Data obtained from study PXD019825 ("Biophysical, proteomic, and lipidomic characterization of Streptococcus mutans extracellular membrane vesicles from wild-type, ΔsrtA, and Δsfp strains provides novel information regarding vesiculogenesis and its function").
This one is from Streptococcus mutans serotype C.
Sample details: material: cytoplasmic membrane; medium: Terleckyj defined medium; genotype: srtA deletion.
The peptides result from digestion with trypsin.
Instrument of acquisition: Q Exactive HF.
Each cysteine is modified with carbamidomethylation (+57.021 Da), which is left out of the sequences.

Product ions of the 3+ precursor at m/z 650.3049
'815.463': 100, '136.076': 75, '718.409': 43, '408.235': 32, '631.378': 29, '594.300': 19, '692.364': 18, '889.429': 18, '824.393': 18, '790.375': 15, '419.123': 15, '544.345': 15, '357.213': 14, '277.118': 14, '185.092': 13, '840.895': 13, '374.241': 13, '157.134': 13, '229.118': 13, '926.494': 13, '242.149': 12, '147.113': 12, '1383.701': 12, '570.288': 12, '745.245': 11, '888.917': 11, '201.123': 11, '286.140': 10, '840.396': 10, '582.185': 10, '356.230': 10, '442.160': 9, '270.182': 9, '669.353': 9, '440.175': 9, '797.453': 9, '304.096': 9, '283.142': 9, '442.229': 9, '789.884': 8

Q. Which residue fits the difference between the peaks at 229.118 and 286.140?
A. The two peaks differ by 57.022; this matches glycine (G), residue mass 57.021.

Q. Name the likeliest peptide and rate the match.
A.
1) IDGMDYYFEPSSGIQVK, probability 0.99

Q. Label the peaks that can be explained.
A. y1 (147.113); y3 (374.241); y5 (544.345); y6 (631.378); y7 (718.409); y8 (815.463); y8++ (408.235); b2 (229.118); b3 (286.140); y3-H2O (356.230); y3-NH3 (357.213); y8-H2O (797.453); y9-H2O (926.494); a2 (201.123); int PS (185.092); int IQ (242.149); int FE (277.118); int DGM (304.096); int DGMD (419.123); int DYY (442.160); int PSSGI (442.229); int PSSGIQ (570.288); imm Y (136.076)

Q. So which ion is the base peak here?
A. That's y8 at m/z 815.463, in other words the last 8 residues (PSSGIQVK), charge 1+.

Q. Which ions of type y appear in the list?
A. y1, y3, y5, y6, y7 and y8.